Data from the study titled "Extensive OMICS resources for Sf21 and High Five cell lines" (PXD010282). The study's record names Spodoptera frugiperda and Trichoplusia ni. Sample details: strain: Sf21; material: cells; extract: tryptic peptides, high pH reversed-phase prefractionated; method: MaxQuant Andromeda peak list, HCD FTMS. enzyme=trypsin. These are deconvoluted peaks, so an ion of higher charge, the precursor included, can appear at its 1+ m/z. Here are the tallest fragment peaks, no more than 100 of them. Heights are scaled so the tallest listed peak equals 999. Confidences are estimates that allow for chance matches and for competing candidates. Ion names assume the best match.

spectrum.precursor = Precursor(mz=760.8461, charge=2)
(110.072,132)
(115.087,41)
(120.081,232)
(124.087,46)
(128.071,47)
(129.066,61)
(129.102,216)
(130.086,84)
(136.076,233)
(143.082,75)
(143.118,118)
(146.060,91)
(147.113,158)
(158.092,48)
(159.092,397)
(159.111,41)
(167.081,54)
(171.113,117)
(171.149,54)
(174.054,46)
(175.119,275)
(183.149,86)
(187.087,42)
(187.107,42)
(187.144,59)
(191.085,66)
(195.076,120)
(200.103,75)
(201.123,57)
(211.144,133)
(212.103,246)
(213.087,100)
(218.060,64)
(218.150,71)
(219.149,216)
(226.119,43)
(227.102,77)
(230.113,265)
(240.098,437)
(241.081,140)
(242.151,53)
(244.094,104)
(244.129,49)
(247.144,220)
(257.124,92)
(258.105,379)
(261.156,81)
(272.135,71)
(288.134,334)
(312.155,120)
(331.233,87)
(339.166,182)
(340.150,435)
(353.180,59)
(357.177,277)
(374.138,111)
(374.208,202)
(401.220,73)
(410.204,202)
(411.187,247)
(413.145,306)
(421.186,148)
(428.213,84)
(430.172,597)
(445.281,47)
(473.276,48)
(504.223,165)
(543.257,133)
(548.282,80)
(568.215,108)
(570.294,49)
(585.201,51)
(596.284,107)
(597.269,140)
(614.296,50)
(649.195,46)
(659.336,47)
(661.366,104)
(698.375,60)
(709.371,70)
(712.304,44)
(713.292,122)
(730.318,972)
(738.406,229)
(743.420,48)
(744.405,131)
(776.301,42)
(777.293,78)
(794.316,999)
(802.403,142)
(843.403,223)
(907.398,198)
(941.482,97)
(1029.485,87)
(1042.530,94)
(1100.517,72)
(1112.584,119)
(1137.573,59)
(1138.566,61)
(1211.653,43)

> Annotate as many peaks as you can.
147.113: y(1) +K, 261.156: y(2) +N, 421.186: y(3) +C(cam), 568.215: y(4) +M(ox), 794.316: y(6) +PE, 907.398: y(7) +I, 258.105: b(2) +QE, 357.177: b(3) +V, 428.213: b(4) +A, 614.296: b(5) +W, 1100.517: b(9), 129.102: y(1)-H2O, 130.086: y(1)-NH3, 244.129: y(2)-NH3, 504.223: y(4)-CH4SO, 730.318: y(6)-CH4SO, 776.301: y(6)-H2O, 777.293: y(6)-NH3, 843.403: y(7)-CH4SO, 1029.485: y(8)-CH4SO, 240.098: b(2)-H2O, 241.081: b(2)-NH3, 339.166: b(3)-H2O, 340.150: b(3)-NH3, 410.204: b(4)-H2O, 411.187: b(4)-NH3, 596.284: b(5)-H2O, 597.269: b(5)-NH3, 709.371: b(6)-H2O, 230.113: a(2), 374.138: internal PEM(ox), 159.092: immonium W

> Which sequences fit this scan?
QEVAWIPEM(ox)C(cam)NK 99%

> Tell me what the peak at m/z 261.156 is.
m/z 261.156 = y(2); the last 2 residues (NK), charge 1+.

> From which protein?
protein O-GlcNAcase (LOC118270400, A0A9R0D6G3, Spodoptera frugiperda), residues 926 to 937; it is shared, with other genes numbering 1.

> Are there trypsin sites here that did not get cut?
Zero missed sites.